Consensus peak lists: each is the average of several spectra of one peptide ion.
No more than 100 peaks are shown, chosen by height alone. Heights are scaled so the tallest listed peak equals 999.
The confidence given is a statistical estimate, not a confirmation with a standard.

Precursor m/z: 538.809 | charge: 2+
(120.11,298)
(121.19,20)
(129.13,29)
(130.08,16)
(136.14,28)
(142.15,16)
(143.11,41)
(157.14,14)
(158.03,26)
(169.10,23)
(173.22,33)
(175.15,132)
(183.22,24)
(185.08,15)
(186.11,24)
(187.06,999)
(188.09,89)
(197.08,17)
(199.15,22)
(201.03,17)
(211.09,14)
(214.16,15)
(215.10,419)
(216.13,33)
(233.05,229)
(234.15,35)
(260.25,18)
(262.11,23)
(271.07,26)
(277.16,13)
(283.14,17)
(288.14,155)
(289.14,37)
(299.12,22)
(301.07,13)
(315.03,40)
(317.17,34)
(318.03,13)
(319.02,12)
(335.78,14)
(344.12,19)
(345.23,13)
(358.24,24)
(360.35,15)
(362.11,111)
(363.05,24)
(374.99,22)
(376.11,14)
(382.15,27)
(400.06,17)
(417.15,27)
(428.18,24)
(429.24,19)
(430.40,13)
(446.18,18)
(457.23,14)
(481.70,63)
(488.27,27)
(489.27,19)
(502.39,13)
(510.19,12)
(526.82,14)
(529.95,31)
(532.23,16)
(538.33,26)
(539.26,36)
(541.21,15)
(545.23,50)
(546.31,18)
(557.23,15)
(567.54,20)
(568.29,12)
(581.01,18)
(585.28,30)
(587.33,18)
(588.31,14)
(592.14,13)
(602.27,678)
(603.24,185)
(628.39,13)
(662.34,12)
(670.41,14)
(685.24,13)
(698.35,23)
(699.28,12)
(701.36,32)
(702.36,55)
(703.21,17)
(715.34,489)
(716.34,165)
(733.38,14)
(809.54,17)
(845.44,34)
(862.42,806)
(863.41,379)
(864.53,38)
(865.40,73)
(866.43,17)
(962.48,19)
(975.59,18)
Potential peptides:
- TLFLGQEIR - 99%
Source protein: ATP-dependent Clp protease proteolytic subunit (clpP, P26567)
Position in protein: 32-40
Order not fixed by the main ion series: none
Ion assignments: 187.06 -> a2+, 862.42 -> y7+, 602.27 -> y5+, 715.34 -> y6+, 215.10 -> b2+, 863.41 -> y7+ isotope, 120.11 -> imm(F), 603.24 -> y5+ isotope, 716.34 -> y6+ isotope, 288.14 -> y2+, 175.15 -> y1+, 362.11 -> b3+, 545.23 -> y4+, 845.44 -> y7-NH3+, 585.28 -> y5-NH3+, 488.27 -> y8++, 417.15 -> y3+, 271.07 -> y2-NH3+, 158.03 -> y1-NH3+, 363.05 -> b3+ isotope, 358.24 -> y6++, 698.35 -> y6-NH3+, 546.31 -> y4+ isotope, 699.28 -> y6-NH3+ isotope

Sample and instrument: The origin of the sample is Zea mays. Frag. method: HCD. Fragment masses are of low resolution, good to about 0.5 m/z.